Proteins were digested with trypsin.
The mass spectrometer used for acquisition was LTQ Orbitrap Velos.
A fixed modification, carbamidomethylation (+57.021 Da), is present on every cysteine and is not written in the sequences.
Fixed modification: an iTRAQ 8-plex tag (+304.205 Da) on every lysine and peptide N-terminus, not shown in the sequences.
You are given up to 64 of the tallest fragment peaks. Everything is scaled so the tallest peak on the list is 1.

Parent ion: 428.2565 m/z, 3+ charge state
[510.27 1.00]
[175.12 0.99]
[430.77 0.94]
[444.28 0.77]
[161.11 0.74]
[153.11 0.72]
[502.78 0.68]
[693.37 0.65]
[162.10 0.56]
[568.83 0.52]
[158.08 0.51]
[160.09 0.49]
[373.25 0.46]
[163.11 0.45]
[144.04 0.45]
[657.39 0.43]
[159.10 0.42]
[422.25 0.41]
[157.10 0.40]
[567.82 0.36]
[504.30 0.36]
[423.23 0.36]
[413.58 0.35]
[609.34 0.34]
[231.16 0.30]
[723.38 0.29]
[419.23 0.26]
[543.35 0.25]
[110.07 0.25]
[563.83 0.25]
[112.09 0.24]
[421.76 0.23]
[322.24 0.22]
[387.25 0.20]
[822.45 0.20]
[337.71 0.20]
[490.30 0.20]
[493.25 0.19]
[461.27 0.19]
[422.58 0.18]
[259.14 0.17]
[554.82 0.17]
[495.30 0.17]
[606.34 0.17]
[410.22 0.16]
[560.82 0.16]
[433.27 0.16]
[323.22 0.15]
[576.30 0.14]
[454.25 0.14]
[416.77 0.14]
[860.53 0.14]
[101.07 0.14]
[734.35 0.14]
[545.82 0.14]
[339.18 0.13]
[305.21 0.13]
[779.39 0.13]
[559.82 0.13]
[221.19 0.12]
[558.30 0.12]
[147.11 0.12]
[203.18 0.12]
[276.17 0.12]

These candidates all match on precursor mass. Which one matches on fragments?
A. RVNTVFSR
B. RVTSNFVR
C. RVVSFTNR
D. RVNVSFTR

Candidate D: RVNVSFTR. Compare the matched b and y ions: 7 for A, 5 for B, 5 for C and 14 for D.

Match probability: 0.99
Peaks accounted for: [(112.09, "Imm-R-NH3"), (175.12, "y1"), (231.16, "b1 2+"), (259.14, "y2-NH3"), (276.17, "y2"), (337.71, "b3 2+"), (387.25, "b4 2+"), (421.76, "b5-H2O 2+"), (422.25, "precursor-H2O 3+"), (422.58, "precursor-NH3 3+"), (423.23, "y3"), (430.77, "b5 2+"), (495.30, "b6-H2O 2+"), (504.30, "b6 2+"), (510.27, "y4"), (543.35, "b2-NH3"), (545.82, "b7-H2O 2+"), (554.82, "b7 2+"), (609.34, "y5"), (657.39, "b3-NH3"), (723.38, "y6"), (822.45, "y7"), (860.53, "b5")]